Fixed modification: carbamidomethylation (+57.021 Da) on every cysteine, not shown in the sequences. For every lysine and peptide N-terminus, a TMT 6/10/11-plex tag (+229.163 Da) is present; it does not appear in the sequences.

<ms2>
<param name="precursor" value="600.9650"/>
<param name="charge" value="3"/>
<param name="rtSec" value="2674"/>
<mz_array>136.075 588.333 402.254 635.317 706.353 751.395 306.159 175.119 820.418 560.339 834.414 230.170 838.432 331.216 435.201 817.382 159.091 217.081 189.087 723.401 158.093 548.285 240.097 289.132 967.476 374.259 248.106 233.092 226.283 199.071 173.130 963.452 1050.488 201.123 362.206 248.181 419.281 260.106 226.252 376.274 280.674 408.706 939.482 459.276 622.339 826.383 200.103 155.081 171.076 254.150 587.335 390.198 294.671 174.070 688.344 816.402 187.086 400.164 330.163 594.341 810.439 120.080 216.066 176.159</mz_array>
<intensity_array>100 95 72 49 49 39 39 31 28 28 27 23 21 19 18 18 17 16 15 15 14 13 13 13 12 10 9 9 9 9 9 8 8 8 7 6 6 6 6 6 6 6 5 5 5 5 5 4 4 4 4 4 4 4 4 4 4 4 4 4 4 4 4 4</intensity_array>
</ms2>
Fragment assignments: 136.075 -> imm(Y) | 158.093 -> y1-NH3 | 159.091 -> imm(W) | 173.130 -> internal-SL-CO | 175.119 -> y1 | 189.087 -> internal-SE-CO | 199.071 -> internal-SE-H2O | 200.103 -> internal-QA | 201.123 -> internal-SL | 217.081 -> internal-SE | 230.170 -> intact tag | 289.132 -> y2-NH3 | 306.159 -> y2 | 330.163 -> internal-SLE | 331.216 -> b1 | 374.259 -> a2 | 402.254 -> b2 | 408.706 -> y7-H2O++ | 435.201 -> y3 | 548.285 -> y4 | 560.339 -> a3 | 588.333 -> b3 | 635.317 -> y5 | 688.344 -> y6-H2O | 706.353 -> y6 | 723.401 -> a4 | 751.395 -> b4 | 816.402 -> y7-H2O | 817.382 -> y7-NH3 | 820.418 -> b5-H2O | 834.414 -> y7 | 838.432 -> b5 | 963.452 -> y8 | 967.476 -> b6 | 1050.488 -> y9
Best candidate: TAWYSEQASLEMR
How sure: 0.99
Modifications: only the fixed ones | Chemical formula: C76[13C]4H122N19[15N]O25S | Theoretical neutral mass: 1799.8715 Da | Share of listed intensity explained: 84% | Bond coverage: 12 of 12 | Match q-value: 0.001 | Order not shown by the fragments: none

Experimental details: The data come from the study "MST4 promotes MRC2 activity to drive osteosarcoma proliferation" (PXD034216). The sample analysed here came from Homo sapiens. Recorded for this sample: strain: SaOS-2; material: osteosarcoma cells; tmt mix: MST4 overexpression and empty vector control, three replicates each. Proteolysis: trypsin. MS2 spectra: HCD, acquired on Orbitrap Fusion.